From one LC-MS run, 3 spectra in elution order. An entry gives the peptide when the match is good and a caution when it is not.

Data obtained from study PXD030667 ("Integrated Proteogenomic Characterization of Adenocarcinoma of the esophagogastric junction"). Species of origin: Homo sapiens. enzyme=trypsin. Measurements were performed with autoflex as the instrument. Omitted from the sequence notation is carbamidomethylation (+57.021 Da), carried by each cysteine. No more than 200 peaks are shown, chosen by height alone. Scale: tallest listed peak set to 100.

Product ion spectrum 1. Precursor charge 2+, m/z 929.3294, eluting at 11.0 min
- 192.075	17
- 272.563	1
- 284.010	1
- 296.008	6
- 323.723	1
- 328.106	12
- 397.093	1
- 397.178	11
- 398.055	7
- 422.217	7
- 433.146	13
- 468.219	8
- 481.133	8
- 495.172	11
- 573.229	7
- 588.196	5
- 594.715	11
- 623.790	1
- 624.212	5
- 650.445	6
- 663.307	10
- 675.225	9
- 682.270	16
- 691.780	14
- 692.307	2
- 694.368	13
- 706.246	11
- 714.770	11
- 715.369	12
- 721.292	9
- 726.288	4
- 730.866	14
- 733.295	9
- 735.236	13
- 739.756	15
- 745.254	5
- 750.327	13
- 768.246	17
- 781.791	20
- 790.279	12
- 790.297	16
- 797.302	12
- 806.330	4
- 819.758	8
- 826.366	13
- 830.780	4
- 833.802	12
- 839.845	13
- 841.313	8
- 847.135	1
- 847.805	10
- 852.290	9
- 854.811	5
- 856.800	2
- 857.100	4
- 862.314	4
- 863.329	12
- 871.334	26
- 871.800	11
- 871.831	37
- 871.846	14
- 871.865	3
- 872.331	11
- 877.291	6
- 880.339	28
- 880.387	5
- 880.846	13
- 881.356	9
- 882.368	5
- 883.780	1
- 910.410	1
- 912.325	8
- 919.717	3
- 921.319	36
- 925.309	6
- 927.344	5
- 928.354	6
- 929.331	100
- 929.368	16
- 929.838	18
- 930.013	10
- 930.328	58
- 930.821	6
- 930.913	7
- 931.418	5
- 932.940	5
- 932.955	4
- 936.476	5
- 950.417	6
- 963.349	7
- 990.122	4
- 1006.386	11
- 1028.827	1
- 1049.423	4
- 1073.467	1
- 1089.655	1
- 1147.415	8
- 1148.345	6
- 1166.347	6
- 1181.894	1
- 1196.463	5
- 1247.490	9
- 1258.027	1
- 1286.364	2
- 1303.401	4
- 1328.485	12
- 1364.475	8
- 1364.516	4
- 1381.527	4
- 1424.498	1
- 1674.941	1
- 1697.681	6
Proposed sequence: AHSTASHSS[Phospho]SNSEDTEM (tentative); alternatively AHSTASHS[Phospho]SSNSEDTEM (doubtful); alternatively AHSTASHSSS[Phospho]NSEDTEM (doubtful)
The fragments leave the site open.
Marked peaks for the leading candidate: 929.331: precursor^2, 880.339: precursor-H3PO4^2, 929.838: precursor^2 M+1, 739.756: b14^2, 880.846: precursor-H3PO4^2 M+1, 790.279: b15^2, 495.172: y4, 397.178: b4, 468.219: b5, 912.325: y8, 1147.415: b11, 1166.347: y10, 1148.345: y10-H2O, 624.212: y5, 854.811: b16^2, 1303.401: y11, 1049.423: b11-H3PO4, 1286.364: y11-NH3, 692.307: b7

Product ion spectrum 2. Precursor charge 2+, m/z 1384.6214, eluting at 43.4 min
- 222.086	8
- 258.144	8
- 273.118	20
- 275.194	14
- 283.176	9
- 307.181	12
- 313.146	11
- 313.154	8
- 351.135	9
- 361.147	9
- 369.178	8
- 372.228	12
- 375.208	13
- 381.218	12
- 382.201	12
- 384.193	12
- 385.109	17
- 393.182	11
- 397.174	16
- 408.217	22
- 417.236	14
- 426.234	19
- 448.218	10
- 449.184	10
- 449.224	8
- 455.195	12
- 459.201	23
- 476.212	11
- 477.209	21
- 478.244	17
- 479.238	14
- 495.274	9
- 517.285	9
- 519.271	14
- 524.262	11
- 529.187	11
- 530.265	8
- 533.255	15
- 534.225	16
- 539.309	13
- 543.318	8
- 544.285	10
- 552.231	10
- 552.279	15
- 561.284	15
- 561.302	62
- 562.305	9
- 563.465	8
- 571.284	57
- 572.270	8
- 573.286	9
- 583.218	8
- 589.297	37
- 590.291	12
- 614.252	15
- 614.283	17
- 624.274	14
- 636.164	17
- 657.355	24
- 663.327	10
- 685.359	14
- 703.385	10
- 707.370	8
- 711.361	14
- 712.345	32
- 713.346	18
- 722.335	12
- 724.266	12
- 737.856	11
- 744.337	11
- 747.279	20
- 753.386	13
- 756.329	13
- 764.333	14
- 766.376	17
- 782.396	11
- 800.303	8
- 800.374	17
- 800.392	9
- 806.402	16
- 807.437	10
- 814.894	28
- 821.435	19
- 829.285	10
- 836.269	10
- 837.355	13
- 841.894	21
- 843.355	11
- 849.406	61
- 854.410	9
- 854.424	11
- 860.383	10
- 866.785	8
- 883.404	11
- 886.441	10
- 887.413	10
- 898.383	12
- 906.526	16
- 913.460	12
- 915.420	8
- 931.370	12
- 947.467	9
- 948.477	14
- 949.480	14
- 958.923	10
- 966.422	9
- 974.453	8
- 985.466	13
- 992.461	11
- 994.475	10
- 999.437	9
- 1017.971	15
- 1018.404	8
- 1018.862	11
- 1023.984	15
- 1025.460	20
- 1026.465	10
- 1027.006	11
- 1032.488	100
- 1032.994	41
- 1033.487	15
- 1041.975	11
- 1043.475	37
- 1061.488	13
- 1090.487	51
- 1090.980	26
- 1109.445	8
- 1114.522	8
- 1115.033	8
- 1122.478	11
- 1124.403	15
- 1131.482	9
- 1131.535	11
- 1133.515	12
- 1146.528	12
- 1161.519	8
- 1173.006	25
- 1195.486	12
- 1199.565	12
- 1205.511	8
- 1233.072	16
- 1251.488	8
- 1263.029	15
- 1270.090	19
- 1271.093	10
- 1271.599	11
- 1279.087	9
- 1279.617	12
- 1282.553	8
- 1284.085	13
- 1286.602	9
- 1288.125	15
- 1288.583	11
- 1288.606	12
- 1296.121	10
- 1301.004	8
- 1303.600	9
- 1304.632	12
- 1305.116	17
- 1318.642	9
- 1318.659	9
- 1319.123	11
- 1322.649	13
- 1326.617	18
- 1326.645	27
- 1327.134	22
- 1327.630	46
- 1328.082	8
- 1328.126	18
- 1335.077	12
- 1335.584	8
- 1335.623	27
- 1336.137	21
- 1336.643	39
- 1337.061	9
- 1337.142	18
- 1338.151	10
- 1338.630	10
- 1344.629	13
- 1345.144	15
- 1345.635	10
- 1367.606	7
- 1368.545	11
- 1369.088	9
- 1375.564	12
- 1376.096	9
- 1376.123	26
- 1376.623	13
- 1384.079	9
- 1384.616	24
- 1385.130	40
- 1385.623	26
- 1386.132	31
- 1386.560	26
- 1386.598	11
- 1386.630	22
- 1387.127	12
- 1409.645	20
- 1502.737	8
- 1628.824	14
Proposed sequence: LPNTYPNSSSPGPGGLGGS[Phospho]VHYATMAR (fairly confident)
Marked peaks: 561.302: a5, 849.406: y7, 571.284: b5-H2O, 1090.487: y22^2, 589.297: b5, 1043.475: b10-H2O, 712.345: y6, 1335.623: precursor-H3PO4^2, 1090.980: y22^2 M+1, 1376.123: precursor-NH3^2, 408.217: b4-H2O, 1409.645: b15-NH3, 426.234: b4, 713.346: y6 M+1, 478.244: y4, 948.477: y8, 949.480: y8 M+1, 1061.488: b10, 1376.623: precursor-NH3^2 M+1, 307.181: b3-H2O, 1131.535: y11-H3PO4, 1288.583: b26-H2O^2, 782.396: b7-H2O, 476.212: internal-PNTY, 887.413: b8, 800.392: b7, 1279.087: y26-H3PO4^2, 562.305: a5 M+1, 1328.082: y26^2, 572.270: b5-NH3, 974.453: b9

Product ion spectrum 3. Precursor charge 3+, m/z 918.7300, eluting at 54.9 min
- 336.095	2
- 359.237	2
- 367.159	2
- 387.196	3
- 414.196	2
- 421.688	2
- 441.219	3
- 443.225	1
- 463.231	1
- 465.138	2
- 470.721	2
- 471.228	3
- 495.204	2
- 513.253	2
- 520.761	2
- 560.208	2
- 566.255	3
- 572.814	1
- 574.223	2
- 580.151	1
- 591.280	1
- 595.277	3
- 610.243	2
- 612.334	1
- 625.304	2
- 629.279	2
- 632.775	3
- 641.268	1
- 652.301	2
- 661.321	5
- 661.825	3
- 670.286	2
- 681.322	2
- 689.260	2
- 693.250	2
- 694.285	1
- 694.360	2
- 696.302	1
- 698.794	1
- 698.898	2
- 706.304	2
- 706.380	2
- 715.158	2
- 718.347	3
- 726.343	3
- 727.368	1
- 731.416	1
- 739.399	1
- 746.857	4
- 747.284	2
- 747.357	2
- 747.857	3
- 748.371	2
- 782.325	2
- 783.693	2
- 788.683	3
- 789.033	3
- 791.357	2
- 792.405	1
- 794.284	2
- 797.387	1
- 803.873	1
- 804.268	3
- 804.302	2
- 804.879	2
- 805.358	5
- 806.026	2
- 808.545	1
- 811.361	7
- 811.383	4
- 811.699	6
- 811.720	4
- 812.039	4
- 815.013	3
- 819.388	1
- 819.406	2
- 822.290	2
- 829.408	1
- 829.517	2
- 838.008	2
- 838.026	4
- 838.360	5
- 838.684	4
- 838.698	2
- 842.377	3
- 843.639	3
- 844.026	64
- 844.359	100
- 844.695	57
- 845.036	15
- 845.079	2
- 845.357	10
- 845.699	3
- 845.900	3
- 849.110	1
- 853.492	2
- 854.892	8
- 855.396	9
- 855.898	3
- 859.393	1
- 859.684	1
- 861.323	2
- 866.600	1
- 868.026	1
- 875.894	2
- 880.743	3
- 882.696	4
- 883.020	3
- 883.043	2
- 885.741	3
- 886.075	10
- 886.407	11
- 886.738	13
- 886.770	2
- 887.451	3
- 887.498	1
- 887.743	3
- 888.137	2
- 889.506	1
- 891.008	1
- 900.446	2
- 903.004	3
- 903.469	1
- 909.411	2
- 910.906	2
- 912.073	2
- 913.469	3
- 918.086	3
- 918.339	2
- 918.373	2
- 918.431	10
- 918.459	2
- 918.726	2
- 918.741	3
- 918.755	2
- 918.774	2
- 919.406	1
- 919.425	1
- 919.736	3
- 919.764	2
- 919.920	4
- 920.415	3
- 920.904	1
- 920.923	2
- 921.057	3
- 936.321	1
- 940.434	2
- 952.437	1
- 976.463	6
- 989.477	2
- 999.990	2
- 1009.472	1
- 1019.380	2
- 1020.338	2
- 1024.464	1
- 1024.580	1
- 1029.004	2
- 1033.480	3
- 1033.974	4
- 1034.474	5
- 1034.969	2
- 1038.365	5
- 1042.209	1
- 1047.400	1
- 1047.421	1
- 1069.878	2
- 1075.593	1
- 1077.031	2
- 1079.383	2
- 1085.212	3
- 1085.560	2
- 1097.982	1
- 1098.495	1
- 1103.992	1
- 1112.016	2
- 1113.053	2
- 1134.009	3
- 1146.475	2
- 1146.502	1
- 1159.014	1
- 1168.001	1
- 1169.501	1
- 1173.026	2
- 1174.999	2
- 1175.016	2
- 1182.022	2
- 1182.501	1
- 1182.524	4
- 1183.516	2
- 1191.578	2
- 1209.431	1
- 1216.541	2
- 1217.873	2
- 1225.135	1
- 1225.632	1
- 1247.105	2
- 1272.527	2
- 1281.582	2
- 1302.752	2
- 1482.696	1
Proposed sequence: [Gln->pyro-Glu]-QIPS[Phospho]AEDLETDGGGPGQVVDDGLEHR (fairly confident)
Marked peaks: 844.359: y24^3 M+1, 844.026: y24^3, 844.695: y24^3 M+2, 845.036: y24^3 M+3, 886.738: precursor-H3PO4^3 M+2, 886.407: precursor-H3PO4^3 M+1, 886.075: precursor-H3PO4^3, 855.396: y17^2 M+1, 854.892: y17^2, 661.321: y12^2, 1034.474: y20^2 M+2, 1033.974: y20^2 M+1, 746.857: y15^2, 726.343: y6, 1033.480: y20^2, 441.219: y3, 804.268: b7, 718.347: y14^2, 855.898: y17^2 M+2, 661.825: y12^2 M+1, 845.900: y17-H2O^2, 747.857: y15^2 M+2, 706.304: b7-H3PO4, 747.357: y15^2 M+1, 940.434: y8, 470.721: y8^2, 918.726: precursor^3, 910.906: y18-NH3^2, 681.322: y13-NH3^2, 560.208: b5, 1216.541: y24-H3PO4^2, 689.260: b6, 1034.969: y20^2 M+3, 1097.982: y21^2, 591.280: b6-H3PO4, 819.388: b8-H3PO4, 1024.464: y20-H2O^2, 1168.001: y23-H3PO4^2